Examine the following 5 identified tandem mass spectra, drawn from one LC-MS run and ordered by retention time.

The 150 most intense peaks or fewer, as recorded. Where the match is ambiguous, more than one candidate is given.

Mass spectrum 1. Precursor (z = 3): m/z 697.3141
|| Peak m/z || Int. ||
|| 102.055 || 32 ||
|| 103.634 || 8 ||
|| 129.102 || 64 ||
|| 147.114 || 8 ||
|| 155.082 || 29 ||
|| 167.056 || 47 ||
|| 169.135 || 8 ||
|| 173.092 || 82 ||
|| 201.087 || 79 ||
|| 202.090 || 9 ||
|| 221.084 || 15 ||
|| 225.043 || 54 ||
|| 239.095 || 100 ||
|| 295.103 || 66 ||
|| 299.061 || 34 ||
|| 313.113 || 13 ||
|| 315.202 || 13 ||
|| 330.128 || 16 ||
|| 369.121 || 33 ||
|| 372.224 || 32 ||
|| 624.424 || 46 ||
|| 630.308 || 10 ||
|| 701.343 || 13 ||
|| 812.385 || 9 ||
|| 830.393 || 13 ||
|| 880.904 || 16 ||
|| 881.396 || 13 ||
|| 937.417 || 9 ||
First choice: AEEPVKSEC[+57.0215]TEEAEEGPAK - 90%
Calculated mass: 2088.9157 Da
Mass error: +2.3 ppm
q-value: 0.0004
Measured neutral mass: 2088.920 Da
Stretches of unproven order: A1-E2, P4-E11, P17-A18
Peak identities: imm E at 102.055 | y1-H2O at 129.102 | y1 at 147.114 | a2 at 173.092 | b2 at 201.087 | b2 13C at 202.090 | y3 at 315.202 | b3 at 330.128 | y4 at 372.224 | y6 at 630.308 | y7 at 701.343 | y8-H2O at 812.385 | y8 at 830.393 | y16^2 at 880.904

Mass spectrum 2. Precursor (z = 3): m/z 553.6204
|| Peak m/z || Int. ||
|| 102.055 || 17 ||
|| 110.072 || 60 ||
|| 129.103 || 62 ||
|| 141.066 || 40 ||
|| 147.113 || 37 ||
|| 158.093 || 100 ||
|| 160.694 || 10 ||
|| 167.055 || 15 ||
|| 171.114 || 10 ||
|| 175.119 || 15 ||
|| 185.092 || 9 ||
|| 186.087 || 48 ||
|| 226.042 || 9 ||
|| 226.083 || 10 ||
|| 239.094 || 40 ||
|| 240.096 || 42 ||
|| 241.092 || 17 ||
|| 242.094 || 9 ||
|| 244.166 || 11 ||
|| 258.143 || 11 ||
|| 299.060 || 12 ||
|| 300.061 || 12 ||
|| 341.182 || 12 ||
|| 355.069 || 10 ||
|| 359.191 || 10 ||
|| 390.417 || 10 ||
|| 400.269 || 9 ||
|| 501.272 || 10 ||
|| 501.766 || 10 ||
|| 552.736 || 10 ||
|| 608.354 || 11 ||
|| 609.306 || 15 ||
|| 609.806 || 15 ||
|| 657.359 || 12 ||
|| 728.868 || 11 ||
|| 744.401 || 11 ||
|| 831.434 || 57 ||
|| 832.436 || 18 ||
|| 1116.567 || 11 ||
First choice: NASGLTNGLSSQERPK - 99%
Calculated mass: 1657.8384 Da
Mass error: +0.6 ppm
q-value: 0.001
Measured neutral mass: 1657.839 Da
Stretches of unproven order: N1-A2, S3-N7, G8-L9, S11-E13
Peak identities: imm E at 102.055 | y1-H2O at 129.103 | y1 at 147.113 | a2 at 158.093 | b2 at 186.087 | y2 at 244.166 | internal SGL at 258.143 | internal SGLT at 359.191 | y3 at 400.269 | y9^2 at 501.272 | y14-NH3^2 at 728.868 | y6 at 744.401 | y7 at 831.434 | y7 13C at 832.436

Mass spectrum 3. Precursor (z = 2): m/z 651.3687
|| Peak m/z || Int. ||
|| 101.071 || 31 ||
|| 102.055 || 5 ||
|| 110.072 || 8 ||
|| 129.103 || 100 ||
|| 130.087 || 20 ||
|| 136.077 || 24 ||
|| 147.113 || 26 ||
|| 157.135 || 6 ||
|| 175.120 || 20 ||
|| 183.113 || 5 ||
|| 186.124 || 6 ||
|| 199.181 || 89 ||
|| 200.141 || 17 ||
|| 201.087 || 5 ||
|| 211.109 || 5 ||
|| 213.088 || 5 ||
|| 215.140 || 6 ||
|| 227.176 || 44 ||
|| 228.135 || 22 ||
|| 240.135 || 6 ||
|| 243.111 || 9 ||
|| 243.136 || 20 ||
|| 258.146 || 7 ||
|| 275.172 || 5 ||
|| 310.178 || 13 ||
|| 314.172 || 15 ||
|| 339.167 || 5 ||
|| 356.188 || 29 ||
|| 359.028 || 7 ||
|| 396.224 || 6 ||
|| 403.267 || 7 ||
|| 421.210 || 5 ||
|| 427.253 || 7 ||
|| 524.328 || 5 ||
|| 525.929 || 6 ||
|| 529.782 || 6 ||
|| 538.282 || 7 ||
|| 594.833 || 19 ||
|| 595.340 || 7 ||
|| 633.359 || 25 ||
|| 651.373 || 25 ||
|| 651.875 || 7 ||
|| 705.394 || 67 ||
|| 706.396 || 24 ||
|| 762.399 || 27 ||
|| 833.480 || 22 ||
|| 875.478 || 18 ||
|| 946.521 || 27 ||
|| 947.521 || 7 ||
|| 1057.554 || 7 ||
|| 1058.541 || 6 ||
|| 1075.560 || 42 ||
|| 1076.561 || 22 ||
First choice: ILEALETEKQK - 99%
Calculated mass: 1300.7238 Da
Mass error: -0.8 ppm
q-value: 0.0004
Measured neutral mass: 1300.723 Da
Stretches of unproven order: T7-E8
Peak identities: imm Q at 101.071 | imm E at 102.055 | y1-H2O at 129.103 | y1-NH3 at 130.087 | y1 at 147.113 | a2 at 199.181 | internal EA at 201.087 | internal LE-CO at 215.140 | b2 at 227.176 | internal LE at 243.136 | y2-NH3 at 258.146 | y2 at 275.172 | internal LEA at 314.172 | y3 at 403.267 | b4 at 427.253 | y9-NH3^2 at 529.782 | y9^2 at 538.282 | y10^2 at 594.833 | y10^2 13C at 595.340 | y5 at 633.359 | precursor^2 at 651.373 | precursor^2 13C at 651.875 | y6 at 762.399 | y7 at 875.478 | y8 at 946.521 | y8 13C at 947.521 | y9-H2O at 1057.554 | y9-NH3 at 1058.541 | y9 at 1075.560 | y9 13C at 1076.561

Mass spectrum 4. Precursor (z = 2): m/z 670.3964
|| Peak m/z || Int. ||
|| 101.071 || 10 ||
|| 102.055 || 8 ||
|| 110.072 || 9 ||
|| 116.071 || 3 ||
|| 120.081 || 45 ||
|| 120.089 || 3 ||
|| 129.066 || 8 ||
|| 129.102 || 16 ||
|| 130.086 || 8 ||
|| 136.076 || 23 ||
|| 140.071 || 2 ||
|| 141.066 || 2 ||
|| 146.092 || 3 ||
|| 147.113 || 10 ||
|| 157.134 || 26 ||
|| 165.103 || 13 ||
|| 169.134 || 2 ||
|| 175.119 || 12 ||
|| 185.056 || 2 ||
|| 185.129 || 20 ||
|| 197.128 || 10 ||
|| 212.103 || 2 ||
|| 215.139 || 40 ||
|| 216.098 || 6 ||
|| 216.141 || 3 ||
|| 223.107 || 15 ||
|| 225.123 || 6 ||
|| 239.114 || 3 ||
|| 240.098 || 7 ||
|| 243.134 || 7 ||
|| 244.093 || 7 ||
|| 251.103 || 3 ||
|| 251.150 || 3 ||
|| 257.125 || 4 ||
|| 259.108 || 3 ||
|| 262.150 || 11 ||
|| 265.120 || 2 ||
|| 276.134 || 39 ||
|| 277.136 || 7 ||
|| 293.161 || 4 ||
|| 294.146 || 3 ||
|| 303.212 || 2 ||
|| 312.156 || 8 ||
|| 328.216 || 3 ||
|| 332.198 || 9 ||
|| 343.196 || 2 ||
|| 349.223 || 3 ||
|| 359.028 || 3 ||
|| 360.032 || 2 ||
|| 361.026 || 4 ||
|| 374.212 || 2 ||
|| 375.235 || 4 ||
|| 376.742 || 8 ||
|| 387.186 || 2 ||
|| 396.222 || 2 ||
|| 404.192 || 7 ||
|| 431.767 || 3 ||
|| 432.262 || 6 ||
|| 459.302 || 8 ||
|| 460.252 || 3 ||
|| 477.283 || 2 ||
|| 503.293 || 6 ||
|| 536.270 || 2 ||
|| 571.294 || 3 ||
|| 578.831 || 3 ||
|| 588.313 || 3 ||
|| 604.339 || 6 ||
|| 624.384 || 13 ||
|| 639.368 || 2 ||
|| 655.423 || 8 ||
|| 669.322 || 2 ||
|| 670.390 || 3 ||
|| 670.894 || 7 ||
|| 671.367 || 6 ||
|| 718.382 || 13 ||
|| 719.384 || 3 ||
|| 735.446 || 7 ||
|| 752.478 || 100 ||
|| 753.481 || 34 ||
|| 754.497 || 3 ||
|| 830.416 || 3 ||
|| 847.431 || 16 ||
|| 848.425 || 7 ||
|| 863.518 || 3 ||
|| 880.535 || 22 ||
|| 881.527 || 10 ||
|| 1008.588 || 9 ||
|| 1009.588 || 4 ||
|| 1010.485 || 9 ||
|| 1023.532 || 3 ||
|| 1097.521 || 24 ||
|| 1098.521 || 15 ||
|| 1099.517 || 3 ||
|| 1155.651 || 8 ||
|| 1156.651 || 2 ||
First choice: AIFQQPPVGVRK - 99%
Calculated mass: 1338.7772 Da
Mass error: +0.8 ppm
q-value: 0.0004
Measured neutral mass: 1338.778 Da
Stretches of unproven order: A1-I2, P7-V8, G9-V10
Peak identities: imm Q at 101.071 | imm F at 120.081 | y1-H2O at 129.102 | y1-NH3 at 130.086 | y1 at 147.113 | a2 at 157.134 | internal PV-CO at 169.134 | b2 at 185.129 | internal PV at 197.128 | internal QQ at 257.125 | internal FQ at 276.134 | internal FQ 13C at 277.136 | y2 at 303.212 | y6^2 at 328.216 | b3 at 332.198 | y7^2 at 376.742 | internal FQQ at 404.192 | y8-NH3^2 at 432.262 | y4 at 459.302 | b4 at 460.252 | b5-NH3 at 571.294 | b5 at 588.313 | y6 at 655.423 | precursor^2 at 670.390 | y7-NH3 at 735.446 | y7 at 752.478 | y7 13C at 753.481 | y8-NH3 at 863.518 | y8 at 880.535 | y9 at 1008.588 | y9 13C at 1009.588 | y10 at 1155.651 | y10 13C at 1156.651

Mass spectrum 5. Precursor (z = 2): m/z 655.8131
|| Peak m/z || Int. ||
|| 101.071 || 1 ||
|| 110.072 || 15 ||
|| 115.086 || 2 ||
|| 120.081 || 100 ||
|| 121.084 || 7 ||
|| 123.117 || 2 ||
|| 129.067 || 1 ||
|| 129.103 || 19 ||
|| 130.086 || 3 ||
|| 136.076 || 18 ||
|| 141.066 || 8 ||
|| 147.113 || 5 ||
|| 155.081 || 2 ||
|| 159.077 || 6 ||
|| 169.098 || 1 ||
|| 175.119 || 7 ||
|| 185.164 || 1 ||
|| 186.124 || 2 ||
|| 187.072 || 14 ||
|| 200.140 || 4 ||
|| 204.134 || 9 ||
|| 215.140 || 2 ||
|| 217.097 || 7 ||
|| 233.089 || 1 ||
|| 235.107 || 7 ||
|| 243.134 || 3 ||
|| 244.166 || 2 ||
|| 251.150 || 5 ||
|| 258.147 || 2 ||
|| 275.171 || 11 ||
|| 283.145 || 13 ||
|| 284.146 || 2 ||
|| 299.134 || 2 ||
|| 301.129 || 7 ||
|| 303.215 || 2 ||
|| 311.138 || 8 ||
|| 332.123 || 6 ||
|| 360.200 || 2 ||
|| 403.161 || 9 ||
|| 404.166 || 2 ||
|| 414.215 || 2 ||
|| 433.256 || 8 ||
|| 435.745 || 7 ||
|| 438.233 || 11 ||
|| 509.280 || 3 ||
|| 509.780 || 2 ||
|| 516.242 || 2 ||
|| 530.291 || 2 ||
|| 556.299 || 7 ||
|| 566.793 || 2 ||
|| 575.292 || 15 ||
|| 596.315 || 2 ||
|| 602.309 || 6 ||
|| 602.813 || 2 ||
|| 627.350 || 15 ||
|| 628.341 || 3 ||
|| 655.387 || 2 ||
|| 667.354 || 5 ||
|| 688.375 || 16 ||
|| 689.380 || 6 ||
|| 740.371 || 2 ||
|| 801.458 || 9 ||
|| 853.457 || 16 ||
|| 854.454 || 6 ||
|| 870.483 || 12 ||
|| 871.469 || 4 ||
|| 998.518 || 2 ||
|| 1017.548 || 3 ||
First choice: KESEPGSSASFGK - 90%
Calculated mass: 1309.6150 Da
Mass error: -2.6 ppm
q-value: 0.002
Measured neutral mass: 1309.612 Da
Stretches of unproven order: K1-E2, S3-P5, G6-S7, S10-F11
Peak identities: imm F at 120.081 | imm F 13C at 121.084 | y1-H2O at 129.103 | y1-NH3 at 130.086 | y1 at 147.113 | y2-H2O at 186.124 | y2 at 204.134 | b2 at 258.147 | y4 at 438.233 | y5 at 509.280 | y6 at 596.315 | y8 at 740.371

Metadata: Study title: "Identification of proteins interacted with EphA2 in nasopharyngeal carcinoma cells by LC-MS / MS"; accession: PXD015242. The sample analysed here came from Homo sapiens. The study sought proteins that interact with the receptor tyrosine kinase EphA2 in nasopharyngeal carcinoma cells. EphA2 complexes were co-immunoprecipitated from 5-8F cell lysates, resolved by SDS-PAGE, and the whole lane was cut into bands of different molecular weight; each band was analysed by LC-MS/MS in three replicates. Sample details: strain: 5-8F nasopharyngeal carcinoma cell line; material: cell lysate; health: nasopharyngeal carcinoma; extract: anti-EphA2 co-immunoprecipitate, SDS-PAGE in-gel tryptic digest. Protease: trypsin. Acquisition details: instrument Q Exactive, fragmentation HCD.